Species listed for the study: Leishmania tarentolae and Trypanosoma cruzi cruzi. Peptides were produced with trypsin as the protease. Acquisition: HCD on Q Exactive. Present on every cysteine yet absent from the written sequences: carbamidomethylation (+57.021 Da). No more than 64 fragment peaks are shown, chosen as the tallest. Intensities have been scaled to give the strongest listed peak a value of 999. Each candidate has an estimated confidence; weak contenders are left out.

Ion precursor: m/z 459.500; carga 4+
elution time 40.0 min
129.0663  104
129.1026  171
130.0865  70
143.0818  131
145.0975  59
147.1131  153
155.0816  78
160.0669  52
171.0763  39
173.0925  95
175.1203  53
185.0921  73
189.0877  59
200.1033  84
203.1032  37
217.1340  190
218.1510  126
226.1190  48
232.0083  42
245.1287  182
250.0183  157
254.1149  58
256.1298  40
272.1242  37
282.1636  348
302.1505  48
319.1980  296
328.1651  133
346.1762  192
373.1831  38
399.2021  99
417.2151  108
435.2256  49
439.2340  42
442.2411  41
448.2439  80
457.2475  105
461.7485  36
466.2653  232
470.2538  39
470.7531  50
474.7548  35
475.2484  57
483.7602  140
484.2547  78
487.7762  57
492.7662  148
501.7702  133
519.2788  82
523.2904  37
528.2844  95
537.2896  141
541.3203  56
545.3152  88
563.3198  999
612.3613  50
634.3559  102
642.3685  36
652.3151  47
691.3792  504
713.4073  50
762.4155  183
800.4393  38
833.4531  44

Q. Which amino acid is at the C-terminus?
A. Lysine (K)

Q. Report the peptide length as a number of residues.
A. Peptide length = 18 residues.

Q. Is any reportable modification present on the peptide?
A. Negative.

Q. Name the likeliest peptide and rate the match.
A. RKQQTSTTAAAGAPFTAK
How sure: 99%

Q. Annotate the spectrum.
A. int(AG) at 129.0663, y1-H2O at 129.1026, y1-NH3 at 130.0865, int(AA) at 143.0818, int(TA-CO) at 145.0975, y1 at 147.1131, int(TA-H2O) at 155.0816, int(TS-H2O) at 171.0763, int(TA) at 173.0925, int(TT-H2O) at 185.0921, int(TS) at 189.0877, int(AAG) at 200.1033, int(TT) at 203.1032, int(PF-CO) at 217.1340, y2 at 218.1510, int(GAP) at 226.1190, int(PF) at 245.1287, y5^2+ at 282.1636, y3 at 319.1980, int(PFT-H2O) at 328.1651, int(PFT) at 346.1762, int(APFT) at 417.2151, b14^3+ at 457.2475, y4 at 466.2653, b9-H2O^2+ at 492.7662, b9^2+ at 501.7702, b10-H2O^2+ at 528.2844, b10^2+ at 537.2896, b4 at 541.3203, y5 at 563.3198, y6 at 634.3559, b5 at 642.3685, y7 at 691.3792, y8 at 762.4155, y9 at 833.4531

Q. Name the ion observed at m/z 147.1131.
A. What appears at m/z 147.1131 is y1, namely the last residue (K), charge 1+.

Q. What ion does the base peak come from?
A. m/z 563.3198 is identified as y5, representing the last 5 residues (PFTAK), charge 1+.

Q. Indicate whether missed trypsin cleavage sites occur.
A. Yes: after R1 and K2 (2 in all).